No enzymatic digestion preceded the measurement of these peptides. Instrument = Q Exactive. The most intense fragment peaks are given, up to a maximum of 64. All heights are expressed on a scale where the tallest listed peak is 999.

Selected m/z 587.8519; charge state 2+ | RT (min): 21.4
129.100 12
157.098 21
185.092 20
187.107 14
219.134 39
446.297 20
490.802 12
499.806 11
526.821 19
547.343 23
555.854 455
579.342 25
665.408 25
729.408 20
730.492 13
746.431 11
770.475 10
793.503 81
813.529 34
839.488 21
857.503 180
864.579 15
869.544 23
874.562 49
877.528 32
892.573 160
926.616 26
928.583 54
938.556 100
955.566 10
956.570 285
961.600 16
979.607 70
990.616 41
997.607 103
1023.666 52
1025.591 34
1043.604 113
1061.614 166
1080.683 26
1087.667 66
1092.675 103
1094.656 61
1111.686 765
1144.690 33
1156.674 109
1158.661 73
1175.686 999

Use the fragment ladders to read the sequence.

The precursor at m/z 587.8519 with charge 2+ has a neutral mass of 1173.689 Da.

We read the y series from the C-terminus, starting from water plus a proton (19.018):
y2 219.134: +200.116 = a gap consistent with L/I + S, or T + V
y4 446.297: +227.163 = a gap consistent with K + V
y6 730.492: +284.195 = a gap consistent with K + R
y7 877.528: +147.036 = M(+15.99)
y8 990.616: +113.088 = L/I
y9 1087.667: +97.051 = P
The last y ion falls 87.03 short of MH+, which corresponds to S

b series | from N-terminus | start H+ (1.007):
b2 185.092: +184.085 = a gap consistent with P + S
b 729.408: +544.316 = an open gap
b 857.503: +128.095 = K
b 956.570: +99.067 = V
b 1043.604: +87.034 = S
Remaining mass between the last b ion and MH+ - H2O: 113.08 = L/I

Combined: SPLM[Oxidation][gap 284.195]KVSL. These steps give only the mass of each gap. Leu and Ile weigh the same, so both are written L.

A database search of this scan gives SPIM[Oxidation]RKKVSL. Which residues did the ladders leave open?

Gap 284.195 -> RK (284.196)
Calculated mass 1173.690 Da; observed 1173.689 Da.

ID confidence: high, 99%
Labelled peaks: 157.098: a2, 185.092: b2, 219.134: y2, 446.297: y4, 555.854: precursor-CH4SO(2+), 579.342: precursor-NH3(2+), 665.408: b6-CH4SO, 729.408: b6, 730.492: y6, 770.475: internal PIM[Oxidation]RKK, 793.503: b7-CH4SO, 813.529: y7-CH4SO, 839.488: b7-H2O, 857.503: b7, 877.528: y7, 892.573: b8-CH4SO, 926.616: y8-CH4SO, 938.556: b8-H2O, 956.570: b8, 979.607: b9-CH4SO, 990.616: y8, 1023.666: y9-CH4SO, 1025.591: b9-H2O, 1043.604: b9, 1087.667: y9